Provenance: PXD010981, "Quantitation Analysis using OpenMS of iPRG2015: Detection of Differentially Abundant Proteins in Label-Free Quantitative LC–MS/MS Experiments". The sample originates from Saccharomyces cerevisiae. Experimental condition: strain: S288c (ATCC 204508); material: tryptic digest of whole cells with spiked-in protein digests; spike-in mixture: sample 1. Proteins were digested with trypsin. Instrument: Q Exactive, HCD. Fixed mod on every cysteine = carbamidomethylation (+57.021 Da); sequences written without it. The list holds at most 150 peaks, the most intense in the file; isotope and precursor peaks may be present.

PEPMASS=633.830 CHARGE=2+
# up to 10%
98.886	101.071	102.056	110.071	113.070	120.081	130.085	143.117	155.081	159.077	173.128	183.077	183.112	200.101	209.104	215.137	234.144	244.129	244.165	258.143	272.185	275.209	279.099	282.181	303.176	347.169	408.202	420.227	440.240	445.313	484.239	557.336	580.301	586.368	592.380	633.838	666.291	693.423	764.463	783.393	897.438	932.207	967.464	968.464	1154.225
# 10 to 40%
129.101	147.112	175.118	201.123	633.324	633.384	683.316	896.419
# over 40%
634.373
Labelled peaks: 175.118 [y1 +R] | 303.176 [y2 +Q] | 440.240 [y3 +H] | 683.316 [y5 +NE] | 896.419 [y7 +NV] | 967.464 [y8 +A] | 484.239 [y8++] | 201.123 [b2 +LS] | 666.291 [y5-NH3] | 183.112 [b2-H2O] | 282.181 [b3-H2O] | 173.128 [a2] | 258.143 [SVA internal] | 101.071 [imm. Q] | 102.056 [imm. E] | 110.071 [imm. H] | 968.464 [y8 isotope]
Possible sequences:
  LSVANVNEHQR	99%
Modified residues: none
Molecular formula: C52H87N19O18
Calculated mass: 1265.6476 Da
Share of listed intensity explained: 28%
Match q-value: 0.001
Taxon: Saccharomyces cerevisiae
Observed mass: 1265.645 Da